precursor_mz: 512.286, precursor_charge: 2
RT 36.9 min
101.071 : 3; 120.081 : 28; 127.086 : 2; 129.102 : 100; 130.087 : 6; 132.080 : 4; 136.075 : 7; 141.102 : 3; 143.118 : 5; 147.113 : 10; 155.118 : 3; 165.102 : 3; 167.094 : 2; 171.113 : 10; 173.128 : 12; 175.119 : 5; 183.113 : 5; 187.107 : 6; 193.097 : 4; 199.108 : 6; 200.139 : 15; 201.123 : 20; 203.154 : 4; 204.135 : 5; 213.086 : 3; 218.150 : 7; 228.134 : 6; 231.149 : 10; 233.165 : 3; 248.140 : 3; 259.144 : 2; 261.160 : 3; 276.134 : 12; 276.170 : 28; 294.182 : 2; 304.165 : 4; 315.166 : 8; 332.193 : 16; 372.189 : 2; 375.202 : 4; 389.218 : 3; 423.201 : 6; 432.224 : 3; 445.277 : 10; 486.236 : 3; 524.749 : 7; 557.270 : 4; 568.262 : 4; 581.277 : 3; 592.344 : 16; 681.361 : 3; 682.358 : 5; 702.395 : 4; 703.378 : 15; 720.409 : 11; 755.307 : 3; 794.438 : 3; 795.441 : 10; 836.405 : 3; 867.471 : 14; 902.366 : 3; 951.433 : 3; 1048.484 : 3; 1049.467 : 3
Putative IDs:
#1 (cam)-VFQFLNAK: strong, 85%
Elemental formula: C49H74N12O12; Matched intensity: 68%; Order not fixed by the main ion series: none
Peak assignments:
- y1, 147.113
- y2, 218.150
- y3, 332.193
- y4, 445.277
- y5, 592.344
- y6, 720.409
- y7, 867.471
- b2, 304.165
- b3, 432.224
- y1-NH3, 130.087
- y2-H2O, 200.139
- y2-NH3, 201.123
- y3-NH3, 315.166
- y6-NH3, 703.378
- a1, 129.102
- a2, 276.170
- internal LN, 228.134
- internal FL-CO, 233.165
- internal FQ-CO, 248.140
- internal FL, 261.160
- internal FQ, 276.134
- internal FLN, 375.202
- internal QFL, 389.218
- internal FQF, 423.201
- Q immonium, 101.071
- F immonium, 120.081

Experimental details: Taxonomy: Equus caballus. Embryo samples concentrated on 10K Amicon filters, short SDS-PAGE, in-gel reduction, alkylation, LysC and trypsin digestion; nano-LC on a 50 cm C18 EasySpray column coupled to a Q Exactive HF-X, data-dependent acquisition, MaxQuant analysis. Sample conditions: material: embryo (conceptus). Protease used: trypsin. Method used for fragmentation: HCD.